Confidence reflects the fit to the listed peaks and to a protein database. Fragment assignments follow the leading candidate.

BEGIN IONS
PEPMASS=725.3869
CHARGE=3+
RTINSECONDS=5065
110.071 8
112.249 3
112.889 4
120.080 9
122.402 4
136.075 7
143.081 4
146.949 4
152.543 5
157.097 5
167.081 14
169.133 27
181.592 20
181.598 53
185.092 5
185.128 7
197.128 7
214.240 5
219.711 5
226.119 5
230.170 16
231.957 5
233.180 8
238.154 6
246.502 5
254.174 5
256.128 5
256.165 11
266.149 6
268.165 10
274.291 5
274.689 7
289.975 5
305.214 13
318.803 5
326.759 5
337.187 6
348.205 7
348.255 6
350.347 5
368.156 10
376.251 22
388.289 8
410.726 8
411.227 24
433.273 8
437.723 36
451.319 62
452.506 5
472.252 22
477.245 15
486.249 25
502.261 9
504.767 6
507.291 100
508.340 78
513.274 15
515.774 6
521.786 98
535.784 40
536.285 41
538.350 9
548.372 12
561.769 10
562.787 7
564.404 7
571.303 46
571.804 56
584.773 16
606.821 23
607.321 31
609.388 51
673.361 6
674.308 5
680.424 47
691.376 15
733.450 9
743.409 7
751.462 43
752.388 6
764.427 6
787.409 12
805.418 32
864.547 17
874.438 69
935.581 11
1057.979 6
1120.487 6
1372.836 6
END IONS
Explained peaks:
* 507.29 = b2
* 508.34 = y2
* 874.44 = b6-H3PO4
* 451.32 = y1
* 609.39 = y3
* 680.42 = y4
* 751.46 = y5
* 805.42 = b5
* 376.25 = b1
* 864.55 = y6
* 691.38 = b4
* 305.21 = tag ion
* 787.41 = b5-H2O
* 256.17 = internal-AAL
* 935.58 = y7
* 268.17 = internal-PVA
* 733.45 = y5-H2O
* 673.36 = b4-H2O
* 348.26 = a1
Suggested sequence: (+304.21)-AMPSNS(+79.97)PVAALAATGK(+304.21) [99%]
Bonds covered: 11 of 15

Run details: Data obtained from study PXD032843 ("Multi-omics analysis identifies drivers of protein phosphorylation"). Species: Mus musculus. Sample details: strain: Collaborative Cross strains (mixed in multiplex); material: heart; treatment: fasted 6 hours; extract: Fe-NTA phosphopeptide enrichment; multiplexed samples: male and female mice of 58 Collaborative Cross strains plus pooled reference. The digesting enzyme was trypsin. Dissociation method: HCD.